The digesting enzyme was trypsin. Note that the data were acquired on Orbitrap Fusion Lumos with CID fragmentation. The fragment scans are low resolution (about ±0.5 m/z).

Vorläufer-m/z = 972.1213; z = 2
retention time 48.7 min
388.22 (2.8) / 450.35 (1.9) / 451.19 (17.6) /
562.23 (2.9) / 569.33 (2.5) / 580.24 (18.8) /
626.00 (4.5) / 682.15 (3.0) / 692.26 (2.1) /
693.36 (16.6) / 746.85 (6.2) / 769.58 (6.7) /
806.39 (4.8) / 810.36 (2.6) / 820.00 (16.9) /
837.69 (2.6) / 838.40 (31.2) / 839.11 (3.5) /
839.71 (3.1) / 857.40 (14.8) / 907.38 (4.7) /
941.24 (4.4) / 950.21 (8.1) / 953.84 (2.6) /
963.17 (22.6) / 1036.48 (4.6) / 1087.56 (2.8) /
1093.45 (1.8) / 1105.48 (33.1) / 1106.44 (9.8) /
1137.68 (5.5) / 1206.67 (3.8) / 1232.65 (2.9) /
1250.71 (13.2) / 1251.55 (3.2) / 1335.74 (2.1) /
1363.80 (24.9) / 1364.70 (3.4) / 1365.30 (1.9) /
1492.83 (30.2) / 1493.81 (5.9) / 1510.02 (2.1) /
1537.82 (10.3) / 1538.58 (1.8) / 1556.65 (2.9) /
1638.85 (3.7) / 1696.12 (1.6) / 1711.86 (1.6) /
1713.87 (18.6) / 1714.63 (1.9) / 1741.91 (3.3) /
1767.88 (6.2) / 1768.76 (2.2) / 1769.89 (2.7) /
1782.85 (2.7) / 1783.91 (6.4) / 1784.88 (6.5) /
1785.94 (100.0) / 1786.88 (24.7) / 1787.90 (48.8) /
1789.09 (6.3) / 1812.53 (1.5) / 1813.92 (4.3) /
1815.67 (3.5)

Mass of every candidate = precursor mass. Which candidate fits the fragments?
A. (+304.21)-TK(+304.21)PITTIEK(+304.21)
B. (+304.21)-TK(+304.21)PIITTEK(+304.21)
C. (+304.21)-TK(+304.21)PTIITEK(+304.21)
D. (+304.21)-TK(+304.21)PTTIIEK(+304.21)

(+304.21)-TK(+304.21)PTTIIEK(+304.21), choice D. Ion types: b and y; matched: 13 for A, 10 for B, 12 for C and 18 for D.

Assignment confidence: near certain
Assigned peaks: {"451.19": "y1", "562.23": "y2-H2O", "569.33": "b5²⁺", "580.24": "y2", "693.36": "y3", "746.85": "b8²⁺", "769.58": "y8²⁺", "806.39": "y4", "810.36": "a2", "838.40": "b2", "963.17": "prec-H2O²⁺", "1036.48": "b4", "1087.56": "y7-H2O", "1105.48": "y7", "1106.44": "y7 13C", "1137.68": "b5", "1232.65": "b6-H2O", "1250.71": "b6", "1251.55": "b6 13C", "1335.74": "a7", "1363.80": "b7", "1364.70": "b7 13C", "1492.83": "b8", "1493.81": "b8 13C", "1537.82": "y8"}